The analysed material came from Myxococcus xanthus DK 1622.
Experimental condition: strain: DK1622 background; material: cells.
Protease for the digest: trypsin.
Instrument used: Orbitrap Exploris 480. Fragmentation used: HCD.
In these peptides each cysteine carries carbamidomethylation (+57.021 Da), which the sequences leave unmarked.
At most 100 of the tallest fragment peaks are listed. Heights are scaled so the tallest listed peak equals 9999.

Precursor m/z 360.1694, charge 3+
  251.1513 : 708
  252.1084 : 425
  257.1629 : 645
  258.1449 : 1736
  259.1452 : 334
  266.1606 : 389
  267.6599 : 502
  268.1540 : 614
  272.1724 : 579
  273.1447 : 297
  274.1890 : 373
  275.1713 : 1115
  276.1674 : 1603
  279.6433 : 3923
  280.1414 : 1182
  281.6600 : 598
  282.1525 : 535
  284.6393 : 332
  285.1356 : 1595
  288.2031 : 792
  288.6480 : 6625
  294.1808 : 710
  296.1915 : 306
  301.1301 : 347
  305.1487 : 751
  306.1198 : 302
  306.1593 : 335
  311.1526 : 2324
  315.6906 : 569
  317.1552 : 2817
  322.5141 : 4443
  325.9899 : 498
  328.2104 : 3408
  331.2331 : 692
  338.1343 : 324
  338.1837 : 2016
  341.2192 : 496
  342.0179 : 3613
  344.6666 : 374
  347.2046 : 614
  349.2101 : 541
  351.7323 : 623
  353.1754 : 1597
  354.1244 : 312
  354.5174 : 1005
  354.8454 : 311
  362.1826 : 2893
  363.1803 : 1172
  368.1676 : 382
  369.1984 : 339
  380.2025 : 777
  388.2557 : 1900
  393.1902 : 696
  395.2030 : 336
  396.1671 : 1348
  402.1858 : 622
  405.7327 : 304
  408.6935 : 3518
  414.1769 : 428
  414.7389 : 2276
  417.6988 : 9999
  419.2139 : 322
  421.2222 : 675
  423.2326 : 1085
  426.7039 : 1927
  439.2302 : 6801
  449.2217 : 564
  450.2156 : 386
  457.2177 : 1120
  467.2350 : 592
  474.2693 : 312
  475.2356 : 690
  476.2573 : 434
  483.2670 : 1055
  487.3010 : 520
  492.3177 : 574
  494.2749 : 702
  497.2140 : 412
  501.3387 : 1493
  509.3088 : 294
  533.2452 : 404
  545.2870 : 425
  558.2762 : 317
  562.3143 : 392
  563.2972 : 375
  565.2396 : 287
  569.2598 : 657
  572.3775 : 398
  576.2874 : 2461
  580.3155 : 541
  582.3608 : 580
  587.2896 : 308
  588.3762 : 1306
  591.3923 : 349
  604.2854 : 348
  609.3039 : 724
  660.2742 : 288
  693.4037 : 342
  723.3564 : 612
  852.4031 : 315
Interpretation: EPEFHTYR
Chance of being right: 0.99
Matched intensity: 41%
Cleavages seen: 6 of 7
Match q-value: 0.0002
From protein: Amine oxidase domain-containing protein (MXAN_1943, Q1DAZ2)
Position in protein: 311-318
Neutral mass: 1077.486 Da
Order not shown by the fragments: Y7-R8
Assignments: 279.6433 = y4-H2O++ | 288.6480 = y4++ | 317.1552 = y7+++ | 338.1343 = b3-H2O | 338.1837 = y2 | 353.1754 = y5-H2O++ | 362.1826 = y5++ | 396.1671 = internal-EFH-H2O | 414.1769 = internal-EFH | 417.6988 = y6-H2O++ | 421.2222 = y3-H2O | 426.7039 = y6++ | 439.2302 = y3 | 475.2356 = y7++ | 558.2762 = y4-H2O | 576.2874 = y4 | 723.3564 = y5 | 852.4031 = y6